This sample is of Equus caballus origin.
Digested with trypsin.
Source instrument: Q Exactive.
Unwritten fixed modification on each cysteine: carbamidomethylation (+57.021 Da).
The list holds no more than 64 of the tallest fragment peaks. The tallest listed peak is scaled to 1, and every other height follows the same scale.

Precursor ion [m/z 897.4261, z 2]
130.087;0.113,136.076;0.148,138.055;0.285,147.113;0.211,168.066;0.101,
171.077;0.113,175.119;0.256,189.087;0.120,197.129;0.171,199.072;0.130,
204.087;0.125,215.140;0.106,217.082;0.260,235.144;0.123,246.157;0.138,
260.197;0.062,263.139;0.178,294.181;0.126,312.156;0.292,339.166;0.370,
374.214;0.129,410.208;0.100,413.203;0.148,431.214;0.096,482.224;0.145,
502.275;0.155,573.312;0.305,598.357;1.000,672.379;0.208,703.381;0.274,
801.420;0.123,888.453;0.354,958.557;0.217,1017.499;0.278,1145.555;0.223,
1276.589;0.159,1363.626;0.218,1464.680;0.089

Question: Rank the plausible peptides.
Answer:
#1 DTLTSMQESQ[Deamidated]VAQQAR	90%

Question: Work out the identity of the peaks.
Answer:
175.12	y1
246.16	y2
374.21	y3
502.28	y4
573.31	y5
672.38	y6
801.42	y7
888.45	y8
1017.50	y9
1145.56	y10
1276.59	y11
1363.63	y12
1464.68	y13
217.08	b2
431.21	b4
199.07	b2-H2O
312.16	b3-H2O
413.20	b4-H2O
189.09	a2
197.13	internal-TL-H2O
215.14	internal-TL

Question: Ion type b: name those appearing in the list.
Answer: b2 and b4.

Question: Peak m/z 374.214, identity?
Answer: m/z 374.214 is y3: the last 3 residues (QAR), charge 1+.